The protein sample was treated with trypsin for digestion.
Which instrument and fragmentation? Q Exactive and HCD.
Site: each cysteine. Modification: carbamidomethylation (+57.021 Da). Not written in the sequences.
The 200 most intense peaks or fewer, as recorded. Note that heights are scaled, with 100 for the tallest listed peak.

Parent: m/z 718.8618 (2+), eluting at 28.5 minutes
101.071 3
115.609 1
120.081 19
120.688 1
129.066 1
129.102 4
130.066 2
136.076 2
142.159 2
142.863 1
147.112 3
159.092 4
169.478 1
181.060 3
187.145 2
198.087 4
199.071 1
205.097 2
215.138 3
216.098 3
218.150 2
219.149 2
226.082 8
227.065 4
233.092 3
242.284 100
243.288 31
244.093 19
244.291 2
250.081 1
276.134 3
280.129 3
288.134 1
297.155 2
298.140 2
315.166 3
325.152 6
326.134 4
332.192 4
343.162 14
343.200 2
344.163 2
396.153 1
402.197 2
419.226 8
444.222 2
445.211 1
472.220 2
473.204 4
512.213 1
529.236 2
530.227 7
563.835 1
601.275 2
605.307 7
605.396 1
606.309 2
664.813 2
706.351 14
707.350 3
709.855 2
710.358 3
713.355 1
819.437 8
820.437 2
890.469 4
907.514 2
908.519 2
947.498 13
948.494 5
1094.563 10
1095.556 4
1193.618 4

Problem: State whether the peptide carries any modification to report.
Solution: No, none.

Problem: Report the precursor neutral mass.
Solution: From (m/z − 1.00728) × 2 we get 1435.709 Da.

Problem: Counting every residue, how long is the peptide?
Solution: 13 residues in total.

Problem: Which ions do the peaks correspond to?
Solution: 244.093 b2; 120.081 imm. F; 343.162 b3; 706.351 y6; 947.498 y9; 1094.563 y10; 419.226 y4; 226.082 b2-H2O; 819.437 y7; 530.227 b5-NH3; 605.307 y5; 325.152 b3-H2O; 948.494 y9 iso1; 227.065 b2-NH3; 326.134 b3-NH3; 332.192 y3; 473.204 b4-NH3; 1193.618 y11; 129.102 y1-H2O; 890.469 y8; 159.092 imm. W; 315.166 a3; 101.071 a1; 216.098 a2; 710.358 p-NH3^2+; 707.350 y6 iso1; 147.112 y1; 276.134 int FGA; 215.138 int LT; 709.855 p-H2O^2+; 187.145 int LT-CO; 343.200 int GALT; 344.163 b3 iso1; 205.097 int FG; 820.437 y7 iso1; 218.150 y2; 402.197 y4-NH3; 606.309 y5 iso1; 472.220 b4-H2O; 529.236 b5-H2O; 713.355 b7-H2O; 129.066 int GA; 288.134 int TW

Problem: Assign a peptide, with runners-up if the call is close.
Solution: {"QDVFGALTWSNAK": "high, 99%"}

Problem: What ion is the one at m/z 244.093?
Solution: m/z: 244.093 | Ion: b2 | Description: the first 2 residues (QD), charge 1+

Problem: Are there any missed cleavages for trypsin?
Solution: The peptide contains none.

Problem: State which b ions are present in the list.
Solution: b2 and b3.